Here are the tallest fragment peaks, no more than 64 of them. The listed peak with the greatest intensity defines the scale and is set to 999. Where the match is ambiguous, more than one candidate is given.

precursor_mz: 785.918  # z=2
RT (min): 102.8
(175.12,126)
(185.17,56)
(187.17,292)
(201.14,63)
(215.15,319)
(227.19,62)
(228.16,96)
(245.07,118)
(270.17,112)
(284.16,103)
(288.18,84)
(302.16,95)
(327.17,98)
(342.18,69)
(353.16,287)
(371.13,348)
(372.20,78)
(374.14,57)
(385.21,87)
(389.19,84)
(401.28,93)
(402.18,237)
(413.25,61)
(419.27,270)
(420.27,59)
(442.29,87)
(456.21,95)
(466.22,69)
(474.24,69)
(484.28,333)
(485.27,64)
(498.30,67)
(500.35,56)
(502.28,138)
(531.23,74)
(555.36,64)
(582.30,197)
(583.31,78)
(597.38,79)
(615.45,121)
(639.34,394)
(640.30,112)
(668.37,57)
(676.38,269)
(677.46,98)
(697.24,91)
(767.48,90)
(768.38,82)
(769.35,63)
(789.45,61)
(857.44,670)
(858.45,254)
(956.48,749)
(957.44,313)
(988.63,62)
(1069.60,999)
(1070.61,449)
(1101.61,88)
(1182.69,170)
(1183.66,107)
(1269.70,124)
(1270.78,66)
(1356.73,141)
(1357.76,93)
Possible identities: {"DVSSIIVAFGYPFR": 0.99}
Modifications: none; Calculated mass: 1569.8191 Da; Share of listed intensity explained: 74%; Backbone bonds with an ion: 10 of 13; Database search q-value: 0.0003; Species: Homo sapiens; Neutral mass: 1569.821 Da; Order not shown by the fragments: D1-V2, A8-F9, P12-F13
Ions assigned: {"y1": 175.12, "y3": 419.27, "y4": 582.30, "y5": 639.34, "y7": 857.44, "y8": 956.48, "y9": 1069.60, "y10": 1182.69, "y11": 1269.70, "y12": 1356.73, "b2": 215.15, "b3": 302.16, "b4": 389.19, "b5": 502.28, "b6": 615.45, "y3-18": 401.28, "y3-17": 402.18, "b3-18": 284.16, "b4-18": 371.13, "b5-18": 484.28, "b6-18": 597.38, "b8-18": 767.48, "a2": 187.17, "a5": 474.24, "b4-18 iso1": 372.20, "y3 iso1": 420.27, "y4 iso1": 583.31, "y5 iso1": 640.30, "y7 iso1": 858.45, "y8 iso1": 957.44, "y9 iso1": 1070.61, "y10 iso1": 1183.66, "y11 iso1": 1270.78, "y12 iso1": 1357.76}

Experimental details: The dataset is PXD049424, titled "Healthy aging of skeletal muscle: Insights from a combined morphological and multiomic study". Taxon: Homo sapiens. Experimental condition: material: skeletal muscle biopsy; clinical group: healthy (no neuromuscular disorder); extract: whole tissue protein lysate, tryptic digest. Proteins were subjected to digestion with trypsin. MS2 spectra: HCD, acquired on Orbitrap Fusion Lumos. Fragment m/z values are accurate only to about 0.5.